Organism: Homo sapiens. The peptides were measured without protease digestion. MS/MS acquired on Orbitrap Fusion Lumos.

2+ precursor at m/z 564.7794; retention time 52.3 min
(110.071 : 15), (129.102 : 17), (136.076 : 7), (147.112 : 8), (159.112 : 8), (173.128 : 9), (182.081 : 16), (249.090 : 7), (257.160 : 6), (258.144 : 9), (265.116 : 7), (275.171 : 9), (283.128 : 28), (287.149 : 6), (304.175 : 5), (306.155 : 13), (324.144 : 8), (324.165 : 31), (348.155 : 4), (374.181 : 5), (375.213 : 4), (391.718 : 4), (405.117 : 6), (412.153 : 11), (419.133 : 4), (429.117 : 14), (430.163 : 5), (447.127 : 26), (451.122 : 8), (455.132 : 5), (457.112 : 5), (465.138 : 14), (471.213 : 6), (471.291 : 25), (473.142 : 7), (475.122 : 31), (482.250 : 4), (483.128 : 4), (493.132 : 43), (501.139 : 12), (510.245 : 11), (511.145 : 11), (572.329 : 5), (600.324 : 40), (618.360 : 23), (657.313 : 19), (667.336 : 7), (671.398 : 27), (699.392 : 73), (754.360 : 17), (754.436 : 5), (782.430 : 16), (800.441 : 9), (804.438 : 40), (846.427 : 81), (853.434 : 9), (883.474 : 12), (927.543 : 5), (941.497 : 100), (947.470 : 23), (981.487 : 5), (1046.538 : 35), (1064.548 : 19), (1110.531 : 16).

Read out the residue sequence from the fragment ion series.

Charge 2+ and m/z 564.7794 put the neutral mass of the precursor at 1127.544 Da.

y series from the C-terminal end, starting value H2O + H+ (19.018):
y1 182.081: +163.063 = Y
y2 283.128: +101.047 = T
y3 430.163: +147.035 = M(+15.99)
y(n) 981.487: +551.324 = residues not identified by this step
Gap from the last y ion to MH+: 147.06 = F

b series, N-terminal end first, starting from the mass of a proton (1.007):
b2 304.175: +303.168 = a gap (could be F + R, in either order)
b3 375.213: +71.038 = A
b5 600.324: +225.111 = a gap (could be P + Q, in either order)
b6 699.392: +99.068 = V
b7 846.427: +147.035 = M(+15.99)
b8 947.470: +101.043 = T
Whole peptide (MH+, less water) minus the last b ion: 163.07 = Y

Given the precursor mass, the b ion at 304.175 and the y ion at 981.487 break bonds that are 156.10 apart: R

What the steps support is FRA{225.111}VM[+15.9949]TY; they leave the rest open.

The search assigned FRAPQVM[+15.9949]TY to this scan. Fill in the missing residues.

225.111 Da is PQ, whose residues add up to 225.111.
Calculated mass 1127.543 Da; observed 1127.544 Da.

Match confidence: 99%
Interpreted peaks: y1 (182.081) | y2 (283.128) | y3 (430.163) | y8 (981.487) | b2 (304.175) | b3 (375.213) | b5 (600.324) | b6 (699.392) | b7 (846.427) | b8 (947.470) | y2-H2O (265.116) | y3-H2O (412.153) | b2-NH3 (287.149) | b7-CH4SO (782.430) | b8-CH4SO (883.474) | a5 (572.329) | a6 (671.398) | internal VM[+15.9949]T (348.155) | imm(Y) (136.076)
Apparently also in the isolation window: SVHWFPVQK (2+), giving y1 (147.112) | y2 (275.171) | b3 (324.165) | y4 (471.291) | b4 (510.245) | y5 (618.360) | b5 (657.313) | b6 (754.360) | y6 (804.438) | b7 (853.434) | y7 (941.497)